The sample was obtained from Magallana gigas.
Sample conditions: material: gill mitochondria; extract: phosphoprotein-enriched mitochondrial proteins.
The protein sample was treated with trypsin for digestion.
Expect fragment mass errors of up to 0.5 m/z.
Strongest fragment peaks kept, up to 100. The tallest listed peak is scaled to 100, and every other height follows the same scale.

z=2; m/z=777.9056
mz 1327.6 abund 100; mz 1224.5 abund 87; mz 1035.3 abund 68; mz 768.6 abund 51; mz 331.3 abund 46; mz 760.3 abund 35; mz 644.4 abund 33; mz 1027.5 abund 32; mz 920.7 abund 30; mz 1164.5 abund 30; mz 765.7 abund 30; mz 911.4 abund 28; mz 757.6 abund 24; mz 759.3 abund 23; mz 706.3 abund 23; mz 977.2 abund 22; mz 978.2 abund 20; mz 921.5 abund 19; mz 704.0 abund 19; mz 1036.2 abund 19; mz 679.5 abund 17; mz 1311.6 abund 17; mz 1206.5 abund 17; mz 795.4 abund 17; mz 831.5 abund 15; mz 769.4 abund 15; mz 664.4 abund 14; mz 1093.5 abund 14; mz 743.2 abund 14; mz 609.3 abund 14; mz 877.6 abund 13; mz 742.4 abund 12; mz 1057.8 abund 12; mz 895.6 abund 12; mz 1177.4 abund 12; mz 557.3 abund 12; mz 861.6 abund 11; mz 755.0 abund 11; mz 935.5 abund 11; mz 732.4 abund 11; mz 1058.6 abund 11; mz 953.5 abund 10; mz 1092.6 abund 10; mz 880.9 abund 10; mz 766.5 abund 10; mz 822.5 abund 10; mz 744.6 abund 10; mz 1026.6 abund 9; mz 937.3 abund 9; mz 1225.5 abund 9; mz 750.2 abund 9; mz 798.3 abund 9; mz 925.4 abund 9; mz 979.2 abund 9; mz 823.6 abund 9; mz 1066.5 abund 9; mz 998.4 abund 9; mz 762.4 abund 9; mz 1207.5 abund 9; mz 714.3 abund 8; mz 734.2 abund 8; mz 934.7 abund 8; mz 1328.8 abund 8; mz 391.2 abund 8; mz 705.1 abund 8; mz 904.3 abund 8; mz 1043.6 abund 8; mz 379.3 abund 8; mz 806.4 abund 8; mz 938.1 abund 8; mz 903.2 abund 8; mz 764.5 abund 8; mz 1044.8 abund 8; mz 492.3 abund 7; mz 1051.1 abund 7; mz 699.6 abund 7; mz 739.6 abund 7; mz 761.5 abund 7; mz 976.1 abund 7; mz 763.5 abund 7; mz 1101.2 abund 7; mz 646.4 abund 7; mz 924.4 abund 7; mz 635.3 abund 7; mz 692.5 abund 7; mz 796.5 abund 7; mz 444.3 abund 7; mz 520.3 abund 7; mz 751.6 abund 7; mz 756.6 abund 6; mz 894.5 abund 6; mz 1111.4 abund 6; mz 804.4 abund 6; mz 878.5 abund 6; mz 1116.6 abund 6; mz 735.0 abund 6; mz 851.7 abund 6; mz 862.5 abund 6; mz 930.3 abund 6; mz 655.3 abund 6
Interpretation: NIYEDYISILSPK
Match confidence: 99%
Modified residues: none; Calculated monoisotopic mass: 1553.7977 Da; Share of listed intensity explained: 41%; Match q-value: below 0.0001; Neutral mass: 1553.797 Da; Order taken from the database: N1-I2, P12-K13
Annotated peaks:
m/z 331.3: y3
m/z 379.3: y7^2
m/z 391.2: b3
m/z 444.3: y4
m/z 492.3: a4
m/z 520.3: b4
m/z 557.3: y5
m/z 635.3: b5
m/z 644.4: y6
m/z 655.3: y11-H2O^2
m/z 664.4: y11^2
m/z 757.6: y7
m/z 768.6: precursor-H2O^2
m/z 798.3: b6
m/z 894.5: b7-NH3
m/z 911.4: b7
m/z 920.7: y8
m/z 921.5: y8 iso1
m/z 998.4: b8
m/z 1093.5: b9-H2O
m/z 1111.4: b9
m/z 1164.5: y10
m/z 1206.5: b10-H2O
m/z 1224.5: b10
m/z 1225.5: b10 iso1
m/z 1311.6: b11
m/z 1327.6: y11